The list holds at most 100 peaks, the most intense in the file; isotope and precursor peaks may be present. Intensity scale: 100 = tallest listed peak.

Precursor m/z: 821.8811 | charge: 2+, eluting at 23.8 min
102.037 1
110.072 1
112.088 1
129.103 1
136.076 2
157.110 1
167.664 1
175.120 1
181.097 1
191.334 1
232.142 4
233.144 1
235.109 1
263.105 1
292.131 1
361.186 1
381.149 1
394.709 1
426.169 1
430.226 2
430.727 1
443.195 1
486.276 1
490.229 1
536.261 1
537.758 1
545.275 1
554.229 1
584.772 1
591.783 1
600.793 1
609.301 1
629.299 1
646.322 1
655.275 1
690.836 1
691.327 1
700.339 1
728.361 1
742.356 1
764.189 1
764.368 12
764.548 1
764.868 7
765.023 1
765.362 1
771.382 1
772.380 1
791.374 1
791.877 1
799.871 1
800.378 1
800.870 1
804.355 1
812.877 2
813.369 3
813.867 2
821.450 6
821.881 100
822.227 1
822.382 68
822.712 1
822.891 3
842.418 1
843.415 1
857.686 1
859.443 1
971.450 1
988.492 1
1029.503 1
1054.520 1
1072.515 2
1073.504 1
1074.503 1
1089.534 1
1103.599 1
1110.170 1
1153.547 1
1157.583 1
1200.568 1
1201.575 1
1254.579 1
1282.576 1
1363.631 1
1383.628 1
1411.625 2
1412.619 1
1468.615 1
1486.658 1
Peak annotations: 821.881 precursor++ | 822.382 precursor++ 13C | 764.368 y13++ | 764.868 y13++ 13C | 232.142 y2 | 813.369 precursor-NH3++ | 1411.625 b12 | 430.226 y8++ | 136.076 imm Y | 1072.515 y10-NH3 | 813.867 precursor-NH3++ 13C | 812.877 precursor-H2O++ | 1412.619 b12 13C | 842.418 y8-NH3 | 361.186 y3 | 263.105 b2 | 175.120 y1 | 971.450 y9-NH3 | 690.836 y12++ | 1200.568 y11-NH3 | 771.382 y7-NH3 | 700.339 y6-NH3 | 235.109 a2 | 292.131 YQ internal | 1282.576 b11 | 490.229 y4 | 426.169 b3 | 609.301 y11++ | 1089.534 y10 | 112.088 imm R-NH3 | 859.443 y8 | 1201.575 y11-NH3 13C | 843.415 y8-NH3 13C | 1363.631 y12-NH3 | 1153.547 b10 | 655.275 b5 | 430.727 y8++ 13C | 1383.628 a12 | 394.709 y7++ | 772.380 y7-NH3 13C | 988.492 y9 | 600.793 y11-NH3++ | 1254.579 a11 | 545.275 y10++ | 554.229 b4 | 629.299 y5-NH3 | 157.110 y1-H2O | 233.144 y2 13C | 536.261 y10-H2O++
Candidate: DFYQTEAAAREEGR
Match probability: 99%
Formula: C69H103N21O26; Mass error: +5.7 ppm; Bonds covered: 11 of 13; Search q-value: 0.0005; Neutral mass: 1641.748 Da; Peptide ends: one end was not made by the enzyme

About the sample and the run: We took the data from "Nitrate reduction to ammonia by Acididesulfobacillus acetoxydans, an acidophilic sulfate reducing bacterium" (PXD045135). The sample comes from Acididesulfobacillus acetoxydans. Sample conditions: strain: DSM 29876; material: cells; medium: anoxic basal medium with glycerol and yeast extract; time: mid-exponential phase; treatment: sulfate as electron acceptor (20 mM sulfate). Peptides were produced with trypsin as the protease. Recorded with HCD fragmentation (instrument: Orbitrap Exploris 480).